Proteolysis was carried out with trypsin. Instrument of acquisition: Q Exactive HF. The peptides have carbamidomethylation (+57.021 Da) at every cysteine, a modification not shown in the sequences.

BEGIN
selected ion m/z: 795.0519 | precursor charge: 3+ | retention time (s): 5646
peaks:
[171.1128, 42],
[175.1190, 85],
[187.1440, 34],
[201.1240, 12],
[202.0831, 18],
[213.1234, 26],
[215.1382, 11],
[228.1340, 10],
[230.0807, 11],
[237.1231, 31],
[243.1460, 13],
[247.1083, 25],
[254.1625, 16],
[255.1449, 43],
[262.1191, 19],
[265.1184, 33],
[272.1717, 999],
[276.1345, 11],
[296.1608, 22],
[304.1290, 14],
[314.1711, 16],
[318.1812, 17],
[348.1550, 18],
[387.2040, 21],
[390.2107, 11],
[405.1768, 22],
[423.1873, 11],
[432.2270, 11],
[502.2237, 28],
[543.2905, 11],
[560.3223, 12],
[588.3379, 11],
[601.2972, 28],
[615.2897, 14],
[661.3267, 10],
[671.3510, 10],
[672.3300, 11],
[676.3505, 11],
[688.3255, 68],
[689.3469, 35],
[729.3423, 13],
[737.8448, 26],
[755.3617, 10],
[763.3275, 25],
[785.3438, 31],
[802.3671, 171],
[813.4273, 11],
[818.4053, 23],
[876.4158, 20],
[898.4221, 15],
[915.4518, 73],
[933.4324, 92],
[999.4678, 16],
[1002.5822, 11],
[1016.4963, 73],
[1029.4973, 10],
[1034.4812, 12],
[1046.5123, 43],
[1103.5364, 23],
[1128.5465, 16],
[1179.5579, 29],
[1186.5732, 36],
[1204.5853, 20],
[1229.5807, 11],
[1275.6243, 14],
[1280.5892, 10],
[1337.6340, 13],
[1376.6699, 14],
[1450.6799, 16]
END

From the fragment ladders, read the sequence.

The precursor's neutral mass is 2382.134 Da, given m/z 795.0519 and charge 3+.

y ladder as read from the C-terminus, with water plus a proton (19.018) as the base:
y1 175.1190: +156.1012 = R
y2 272.1717: +97.0527 = P
y4 502.2237: +230.0520 = possibly D + D
y5 601.2972: +99.0735 = V
y6 688.3255: +87.0283 = S
y7 802.3671: +114.0416 = N
y8 915.4518: +113.0847 = L/I
y9 1016.4963: +101.0445 = T
y10 1179.5579: +163.0616 = Y
y12 1337.6340: +158.0761 = possibly A + S, or G + T (order not shown)
End of the y ladder to MH+: 1045.51 = an unresolved gap

Here is the b series, read from the N-terminus and starting from a proton (1.007):
b2 171.1128: +170.1055 = possibly A + V, or G + L/I (order not shown)
b3 318.1812: +147.0684 = F
b4 432.2270: +114.0458 = N
b5 560.3223: +128.0953 = K
b7 818.4053: +258.0830 = possibly E + E
b8 933.4324: +115.0271 = D
b9 1046.5123: +113.0799 = L/I
b10 1103.5364: +57.0241 = G
b11 1204.5853: +101.0489 = T

Partial sequence: [170.1055 Da]FNK[258.0830 Da]DLGTYTLNSV[230.0520 Da]PR. Mass does not tell L from I, so L stands for either.

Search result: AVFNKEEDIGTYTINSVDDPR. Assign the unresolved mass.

- AV: calculated 170.106, observed 170.1055
- EE: calculated 258.085, observed 258.0830
- DD: calculated 230.054, observed 230.0520
Peptide mass: 2382.134 Da (calculated).

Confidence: 0.99
Matched peaks: 171.1128 (b2); 175.1190 (y1); 187.1440 (internal TI-CO); 202.0831 (internal NS); 215.1382 (internal TI); 228.1340 (internal IN); 237.1231 (internal TY-CO); 243.1460 (internal NK); 247.1083 (internal TY-H2O); 254.1625 (y2-H2O); 255.1449 (y2-NH3); 262.1191 (internal FN); 265.1184 (internal TY); 272.1717 (y2); 318.1812 (b3); 390.2107 (internal FNK); 423.1873 (internal GTYT); 432.2270 (b4); 502.2237 (y4); 543.2905 (b5-NH3); 560.3223 (b5); 601.2972 (y5); 671.3510 (b6-H2O); 672.3300 (b6-NH3); 688.3255 (y6); 785.3438 (y7-NH3); 802.3671 (y7); 818.4053 (b7); 898.4221 (y8-NH3); 915.4518 (y8); 933.4324 (b8); 999.4678 (y9-NH3); 1016.4963 (y9); 1029.4973 (b9-NH3); 1046.5123 (b9); 1103.5364 (b10); 1179.5579 (y10); 1186.5732 (b11-H2O); 1204.5853 (b11); 1337.6340 (y12); 1450.6799 (b13-H2O)